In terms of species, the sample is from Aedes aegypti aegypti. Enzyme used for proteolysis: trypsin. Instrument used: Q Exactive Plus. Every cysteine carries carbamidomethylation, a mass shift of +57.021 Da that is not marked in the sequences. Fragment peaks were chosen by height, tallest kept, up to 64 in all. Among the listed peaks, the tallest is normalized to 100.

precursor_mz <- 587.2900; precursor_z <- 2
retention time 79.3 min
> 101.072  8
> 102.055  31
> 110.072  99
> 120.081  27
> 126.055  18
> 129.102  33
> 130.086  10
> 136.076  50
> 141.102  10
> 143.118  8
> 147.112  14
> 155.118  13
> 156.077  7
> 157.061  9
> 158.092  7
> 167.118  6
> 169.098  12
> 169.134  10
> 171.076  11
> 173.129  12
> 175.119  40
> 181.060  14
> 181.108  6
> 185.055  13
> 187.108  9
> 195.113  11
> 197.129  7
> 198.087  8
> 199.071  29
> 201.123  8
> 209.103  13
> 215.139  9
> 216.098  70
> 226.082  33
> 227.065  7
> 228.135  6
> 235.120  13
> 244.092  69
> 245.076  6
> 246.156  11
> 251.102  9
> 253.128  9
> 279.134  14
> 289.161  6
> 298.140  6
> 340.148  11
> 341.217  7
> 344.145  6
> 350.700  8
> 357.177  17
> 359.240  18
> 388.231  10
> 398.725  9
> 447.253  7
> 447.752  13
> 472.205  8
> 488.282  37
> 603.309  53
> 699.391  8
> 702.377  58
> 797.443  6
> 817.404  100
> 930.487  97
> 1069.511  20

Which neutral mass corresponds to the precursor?
1172.565 Da [(m/z − 1.00728) × 2].

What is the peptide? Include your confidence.
NELDVDEIAR, 99%

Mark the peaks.
102.055 → E immonium
158.092 → y1-NH3+
175.119 → y1+
216.098 → a2+
226.082 → b2-H2O+
227.065 → b2-NH3+
244.092 → b2+
245.076 → internal DE
246.156 → y2+
340.148 → b3-NH3+
344.145 → internal VDE
357.177 → b3+
359.240 → y3+
472.205 → b4+
488.282 → y4+
603.309 → y5+
702.377 → y6+
817.404 → y7+
930.487 → y8+

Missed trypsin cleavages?
None were missed.

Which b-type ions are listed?
b2, b3 and b4.